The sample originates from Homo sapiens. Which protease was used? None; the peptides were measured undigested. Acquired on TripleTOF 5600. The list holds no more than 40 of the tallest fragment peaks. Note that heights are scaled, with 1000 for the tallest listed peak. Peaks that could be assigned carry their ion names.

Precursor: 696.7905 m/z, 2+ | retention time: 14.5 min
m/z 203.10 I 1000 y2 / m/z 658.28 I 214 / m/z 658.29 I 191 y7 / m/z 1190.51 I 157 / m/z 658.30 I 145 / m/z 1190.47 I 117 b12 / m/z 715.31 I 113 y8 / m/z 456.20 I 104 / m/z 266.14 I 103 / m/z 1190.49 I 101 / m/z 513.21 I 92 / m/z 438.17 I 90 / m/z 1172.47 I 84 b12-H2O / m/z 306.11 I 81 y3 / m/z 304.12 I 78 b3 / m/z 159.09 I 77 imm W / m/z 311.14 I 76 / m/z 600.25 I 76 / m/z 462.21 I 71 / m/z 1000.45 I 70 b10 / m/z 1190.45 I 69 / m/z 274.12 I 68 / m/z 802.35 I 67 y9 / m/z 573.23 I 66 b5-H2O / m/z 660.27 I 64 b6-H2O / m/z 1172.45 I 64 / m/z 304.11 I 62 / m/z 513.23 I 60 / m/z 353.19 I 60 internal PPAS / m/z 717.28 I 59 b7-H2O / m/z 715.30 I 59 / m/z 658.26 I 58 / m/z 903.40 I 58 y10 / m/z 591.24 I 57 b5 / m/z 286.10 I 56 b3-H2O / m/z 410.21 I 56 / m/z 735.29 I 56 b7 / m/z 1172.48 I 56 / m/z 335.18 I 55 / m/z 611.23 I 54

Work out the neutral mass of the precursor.
The m/z less the proton mass (1.00728), all multiplied by 2, is 1391.566 Da.

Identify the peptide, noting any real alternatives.
TSDWTSGPPASCPS - near certain, 99%